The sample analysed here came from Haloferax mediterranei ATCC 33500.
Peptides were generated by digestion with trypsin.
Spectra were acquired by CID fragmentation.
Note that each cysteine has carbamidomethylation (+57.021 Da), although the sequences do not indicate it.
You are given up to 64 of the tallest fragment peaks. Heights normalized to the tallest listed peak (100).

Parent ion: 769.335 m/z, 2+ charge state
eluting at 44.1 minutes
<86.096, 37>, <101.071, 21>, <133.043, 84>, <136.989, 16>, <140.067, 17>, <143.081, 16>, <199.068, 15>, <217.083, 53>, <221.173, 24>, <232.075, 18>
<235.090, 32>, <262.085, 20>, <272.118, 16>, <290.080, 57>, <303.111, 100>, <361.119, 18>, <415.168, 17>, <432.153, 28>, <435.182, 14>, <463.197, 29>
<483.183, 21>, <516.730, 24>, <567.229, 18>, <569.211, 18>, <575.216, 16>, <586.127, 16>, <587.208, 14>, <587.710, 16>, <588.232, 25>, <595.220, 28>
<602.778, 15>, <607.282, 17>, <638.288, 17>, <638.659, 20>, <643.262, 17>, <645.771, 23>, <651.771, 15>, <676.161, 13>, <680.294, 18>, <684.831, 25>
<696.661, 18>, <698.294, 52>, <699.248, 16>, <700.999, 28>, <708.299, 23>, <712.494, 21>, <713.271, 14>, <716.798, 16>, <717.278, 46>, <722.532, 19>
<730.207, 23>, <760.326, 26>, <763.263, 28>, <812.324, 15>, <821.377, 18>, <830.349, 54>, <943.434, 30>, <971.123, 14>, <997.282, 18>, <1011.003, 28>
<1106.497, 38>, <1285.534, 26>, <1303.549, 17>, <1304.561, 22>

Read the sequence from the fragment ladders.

The precursor at m/z 769.335, charge 2+, has a neutral mass of 1536.655 Da.

The y-ion series, read from the C-terminus, with a start of 19.018 (water plus a proton):
y2 235.090: +216.072 = tentatively D + T, or E + S, order unknown
y(n) 588.232: +353.142 = a gap that this step does not resolve
y(n) 717.278: +129.046 = E
y(n) 830.349: +113.071 = L/I
y(n) 943.434: +113.085 = L/I
y(n) 1106.497: +163.063 = Y
Between the last y ion and the whole peptide (MH+): 431.17 = a gap that this step does not resolve

We read the b series from the N-terminus, starting from a proton (1.007):
b2 143.081: +142.074 = perhaps A + A
b3 303.111: +160.030 = C(+57.02)
b4 432.153: +129.042 = E
b5 595.220: +163.067 = Y
b6 708.299: +113.079 = L/I
b7 821.377: +113.078 = L/I
b(n) 1303.549: +482.172 = a gap that this step does not resolve
Gap from the last b ion to MH+ - H2O: 216.10 = a gap that this step does not resolve

Together the steps give (142.074 Da)CEYLLE(353.142 Da)(216.072 Da), with each open stretch written as its mass. Any L could be I.

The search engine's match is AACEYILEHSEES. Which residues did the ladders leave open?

- AA: calculated 142.074, observed 142.074
- HSE: calculated 353.134, observed 353.142
- ES: calculated 216.075, observed 216.072
Total: 1536.640 Da calculated, 1536.655 Da from the precursor.

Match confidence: 0.90
Ions assigned:
  303.111 b3
  133.043 immonium C(cam)
  290.080 int(CE)
  830.349 y7
  217.083 y2-H2O
  698.294 y11^2
  717.278 y6
  1106.497 y9
  86.096 immonium L/I
  235.090 y2
  943.434 y8
  432.153 b4
  595.220 b5
  760.326 precursor-H2O^2
  1285.534 b11-H2O
  588.232 y5
  708.299 b6
  1304.561 b11 isotope
  483.183 int(EHSE)
  262.085 int(CE-CO)
  361.119 int(ACE)
  821.377 b7
  232.075 int(AC)
  1303.549 b11
  716.798 b12^2
  699.248 y6-H2O
  143.081 b2